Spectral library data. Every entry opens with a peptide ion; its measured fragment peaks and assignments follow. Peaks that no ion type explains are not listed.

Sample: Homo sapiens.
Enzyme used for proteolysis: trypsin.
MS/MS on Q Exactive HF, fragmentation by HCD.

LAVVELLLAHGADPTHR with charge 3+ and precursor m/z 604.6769
157.134 37 a2
175.119 24 y1
185.128 62 b2
284.199 23 b3
445.716 25 y8++
510.278 100 y4
650.862 13 y12++
715.382 20 y13++
753.364 36 y7
764.914 21 y14++
814.440 12 y15++
890.420 31 y8
961.457 26 y9
Conf.: very high

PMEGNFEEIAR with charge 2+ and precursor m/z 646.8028
120.081 11 immonium F
175.119 37 y1
201.105 88 a2
229.099 48 b2
246.155 12 y2
358.143 20 b3
359.240 11 y3
488.280 14 y4
617.330 24 y5
637.789 15 precursor-H2O++
638.293 16 precursor-NH3++
764.391 21 y6
878.436 11 y7
935.457 66 y8
1046.481 13 y9-H2O
1064.502 100 y9
1195.538 53 y10
Conf.: very high

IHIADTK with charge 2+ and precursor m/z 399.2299
129.102 72 y1-H2O
130.086 40 y1-NH3
147.113 53 y1
223.155 36 a2
230.150 17 y2-H2O
248.160 91 y2
251.150 100 b2
342.688 27 y6++
363.189 8 y3
364.234 21 b3
437.214 49 int(HIAD)
547.310 34 y5
550.299 12 b5
684.367 8 y6
Conf.: very high